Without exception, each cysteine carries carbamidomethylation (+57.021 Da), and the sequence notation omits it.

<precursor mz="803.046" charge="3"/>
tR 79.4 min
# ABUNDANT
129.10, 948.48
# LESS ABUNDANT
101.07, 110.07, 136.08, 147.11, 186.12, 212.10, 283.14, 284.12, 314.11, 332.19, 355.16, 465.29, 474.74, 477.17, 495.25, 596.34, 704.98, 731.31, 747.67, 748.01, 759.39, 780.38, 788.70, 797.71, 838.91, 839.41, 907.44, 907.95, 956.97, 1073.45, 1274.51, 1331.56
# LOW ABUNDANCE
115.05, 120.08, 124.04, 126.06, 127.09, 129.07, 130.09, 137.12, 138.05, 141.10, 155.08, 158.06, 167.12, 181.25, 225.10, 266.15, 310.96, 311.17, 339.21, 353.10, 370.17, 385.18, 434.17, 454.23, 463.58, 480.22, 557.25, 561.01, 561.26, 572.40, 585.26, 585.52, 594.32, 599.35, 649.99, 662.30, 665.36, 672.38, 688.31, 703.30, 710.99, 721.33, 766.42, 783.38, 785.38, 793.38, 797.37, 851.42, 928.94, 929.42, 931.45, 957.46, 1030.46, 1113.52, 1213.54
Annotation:
101.07,imm Q
110.07,imm H
115.05,int GG
129.10,y1-H2O
130.09,y1-NH3
136.08,imm Y
147.11,y1
158.06,b1
186.12,int GK
284.12,int PAD
314.11,b3-H2O
332.19,y3
355.16,int PADA
454.23,int PADAV
474.74,y9(2+)
477.17,b4-H2O
495.25,y4
594.32,y5
665.36,y6
721.33,b14-H2O(2+)
731.31,b6
780.38,y7
797.37,p-NH3(3+)
797.71,p-NH3(3+) isotope
838.91,y17(2+)
839.41,y17(2+) isotope
851.42,y8
907.44,y18(2+)
931.45,y9-NH3
948.48,y9
956.97,y19(2+)
1073.45,b10
1331.56,b13
Assignment: (+43.01)-NSSYVHGGLDSNGKPADAVYGQK [99%]
Calculated mass: 2406.1200 Da
Cleavages seen: 14 of 22

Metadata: The sample was sourced from Homo sapiens. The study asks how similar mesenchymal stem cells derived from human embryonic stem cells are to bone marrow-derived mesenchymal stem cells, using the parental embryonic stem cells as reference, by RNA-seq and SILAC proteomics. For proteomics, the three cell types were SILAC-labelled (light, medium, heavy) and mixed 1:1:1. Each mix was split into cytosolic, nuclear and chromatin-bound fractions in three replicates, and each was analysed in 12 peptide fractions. Sample details: material: cultured cells; method: SILAC triplex (light, medium, heavy), Q Exactive HCD DDA; mixed cell types: embryonic stem cells, embryonic stem cell-derived MSC, bone marrow-derived MSC; extract: chromatin-bound protein fraction; fraction: 7. Proteins were proteolysed with trypsin. Fragmentation by HCD.